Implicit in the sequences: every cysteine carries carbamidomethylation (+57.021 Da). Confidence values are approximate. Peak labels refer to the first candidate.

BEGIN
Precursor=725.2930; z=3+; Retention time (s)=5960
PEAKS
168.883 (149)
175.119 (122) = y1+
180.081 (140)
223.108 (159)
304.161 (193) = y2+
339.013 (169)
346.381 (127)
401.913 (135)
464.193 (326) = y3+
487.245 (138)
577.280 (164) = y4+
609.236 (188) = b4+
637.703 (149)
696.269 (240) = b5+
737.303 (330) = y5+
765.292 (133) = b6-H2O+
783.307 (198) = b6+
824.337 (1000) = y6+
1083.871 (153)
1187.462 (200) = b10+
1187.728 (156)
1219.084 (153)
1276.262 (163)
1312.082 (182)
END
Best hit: RCEYSSTTDSYSCLCER, near certain, 99%
Formula: C85H132N26O35S3
Calculated mass: 2172.8511 Da
Intensity explained: 61%
Bond coverage: 10 of 16
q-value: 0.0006
From protein: Uncharacterized protein (TRIADDRAFT_27868, B3S235)
Residues: 268-284
Residues the ladder does not order: R1-Y4, T7-S10

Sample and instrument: This one is from Trichoplax sp. H2. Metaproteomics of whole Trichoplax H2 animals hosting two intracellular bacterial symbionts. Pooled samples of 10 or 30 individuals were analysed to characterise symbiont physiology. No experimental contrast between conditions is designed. Experimental condition: material: whole animals. Proteolysis: trypsin. Data were collected with HCD fragmentation on Q Exactive.